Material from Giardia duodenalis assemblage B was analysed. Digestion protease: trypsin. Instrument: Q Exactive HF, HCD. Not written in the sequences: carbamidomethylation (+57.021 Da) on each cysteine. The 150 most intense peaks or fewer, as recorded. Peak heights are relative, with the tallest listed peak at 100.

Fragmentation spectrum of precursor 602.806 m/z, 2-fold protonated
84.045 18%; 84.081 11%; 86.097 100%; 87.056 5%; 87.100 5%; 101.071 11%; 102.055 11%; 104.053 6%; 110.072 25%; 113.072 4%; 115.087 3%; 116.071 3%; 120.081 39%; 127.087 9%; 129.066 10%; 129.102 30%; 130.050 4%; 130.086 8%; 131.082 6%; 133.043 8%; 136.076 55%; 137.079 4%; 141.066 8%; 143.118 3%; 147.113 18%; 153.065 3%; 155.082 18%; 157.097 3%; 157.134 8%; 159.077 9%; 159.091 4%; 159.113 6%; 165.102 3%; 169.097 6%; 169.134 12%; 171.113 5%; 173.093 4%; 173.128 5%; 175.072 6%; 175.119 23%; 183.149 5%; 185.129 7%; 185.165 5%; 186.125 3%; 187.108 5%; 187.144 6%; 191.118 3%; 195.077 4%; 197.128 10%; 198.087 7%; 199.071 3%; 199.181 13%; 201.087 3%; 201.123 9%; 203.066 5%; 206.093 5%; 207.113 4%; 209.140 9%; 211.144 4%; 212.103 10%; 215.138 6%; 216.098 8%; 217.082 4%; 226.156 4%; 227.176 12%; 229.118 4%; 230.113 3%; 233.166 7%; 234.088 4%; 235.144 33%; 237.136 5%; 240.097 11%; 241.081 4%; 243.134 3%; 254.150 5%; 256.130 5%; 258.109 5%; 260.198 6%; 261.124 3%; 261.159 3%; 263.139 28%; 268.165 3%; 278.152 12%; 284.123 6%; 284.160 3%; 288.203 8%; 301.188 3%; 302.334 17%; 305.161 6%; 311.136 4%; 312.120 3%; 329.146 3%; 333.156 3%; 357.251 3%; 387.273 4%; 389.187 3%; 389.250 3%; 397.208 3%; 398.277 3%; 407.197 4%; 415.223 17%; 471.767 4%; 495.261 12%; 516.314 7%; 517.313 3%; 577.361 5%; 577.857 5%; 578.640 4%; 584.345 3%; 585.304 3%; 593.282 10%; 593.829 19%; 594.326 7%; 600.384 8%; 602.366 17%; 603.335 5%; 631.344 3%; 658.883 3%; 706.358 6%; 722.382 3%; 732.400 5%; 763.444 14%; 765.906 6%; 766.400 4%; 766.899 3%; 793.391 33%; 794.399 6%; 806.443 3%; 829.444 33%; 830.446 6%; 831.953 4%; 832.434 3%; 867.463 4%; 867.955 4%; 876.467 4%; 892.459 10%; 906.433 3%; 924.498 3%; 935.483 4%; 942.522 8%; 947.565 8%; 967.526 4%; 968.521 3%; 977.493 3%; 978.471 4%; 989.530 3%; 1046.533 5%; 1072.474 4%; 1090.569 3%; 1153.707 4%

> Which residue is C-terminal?
K, that is, lysine.

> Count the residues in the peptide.
11 residues long.

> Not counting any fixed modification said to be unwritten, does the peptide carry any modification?
Negative.

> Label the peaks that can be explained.
y1	147.113
y2	278.152
y3	407.197
y4	593.282
y5	706.358
y6	793.391
y7	892.459
y8^2	495.261
y9	1046.533
b2	159.077
b3	216.098
y1-H2O	129.102
y1-NH3	130.086
y2-NH3	261.124
y3-H2O	389.187
b2-H2O	141.066
b3-H2O	198.087
a2	131.082
internal GPV	254.150
internal TGP	256.130
internal PVS	284.160
imm E-H2O	84.045
imm K-NH3	84.081
imm L/I	86.097
imm E	102.055
imm M	104.053
imm W	159.091
imm L/I+i	87.100
y6+i	794.399

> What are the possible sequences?
1. GTGPVSIWEMK - confident, 99%

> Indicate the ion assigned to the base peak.
The annotation at m/z 86.097 is imm L/I, which stands for the immonium ion of leucine or isoleucine.

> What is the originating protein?
Putative WD40 domain protein (QR46_0131, A0A132P0M0), residues 44 to 54.

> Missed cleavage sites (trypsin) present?
Count: 0.

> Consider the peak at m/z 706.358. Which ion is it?
The ion at m/z 706.358 is y5, corresponding to the last 5 residues (IWEMK), charge 1+.